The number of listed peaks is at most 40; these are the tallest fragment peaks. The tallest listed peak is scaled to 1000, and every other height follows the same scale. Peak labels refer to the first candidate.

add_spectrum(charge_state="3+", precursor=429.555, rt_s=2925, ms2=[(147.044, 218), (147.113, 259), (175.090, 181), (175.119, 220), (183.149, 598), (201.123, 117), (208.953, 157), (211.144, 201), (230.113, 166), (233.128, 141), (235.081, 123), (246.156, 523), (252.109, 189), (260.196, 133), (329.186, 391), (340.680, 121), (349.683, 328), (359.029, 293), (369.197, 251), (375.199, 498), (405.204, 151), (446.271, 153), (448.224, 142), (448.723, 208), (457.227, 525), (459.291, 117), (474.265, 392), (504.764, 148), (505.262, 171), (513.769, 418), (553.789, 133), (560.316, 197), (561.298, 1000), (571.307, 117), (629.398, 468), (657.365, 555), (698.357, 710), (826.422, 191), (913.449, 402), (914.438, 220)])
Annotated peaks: 561.298 -> y5 | 698.357 -> y6 | 183.149 -> internal-PL-CO | 457.227 -> y8++ | 246.156 -> y2 | 375.199 -> y3 | 513.769 -> y9++ | 913.449 -> y8 | 474.265 -> y4 | 349.683 -> y6++ | 175.119 -> y1 | 211.144 -> internal-PL | 826.422 -> y7 | 505.262 -> y9-H2O++ isotope | 504.764 -> y9-H2O++ | 448.224 -> b8-NH3++ | 233.128 -> a2 | 340.680 -> y6-H2O++ | 201.123 -> internal-LS
ID: YPLSQHSVEAR
Reliability: almost certain, 99%
Could also be: none
Chemical formula: C56H87N17O18 | Calculated monoisotopic mass: 1285.6415 Da | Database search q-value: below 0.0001 | Source protein: Outer membrane lipoprotein BamD-like domain-containing protein (B9G79_08635, A0A1Z3N855) | Protein's organism: Bdellovibrio bacteriovorus | Residues whose order the peaks leave open: Y1-P2

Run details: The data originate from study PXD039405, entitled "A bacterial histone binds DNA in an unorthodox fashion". Digested with trypsin. Fragmentation was carried out by HCD.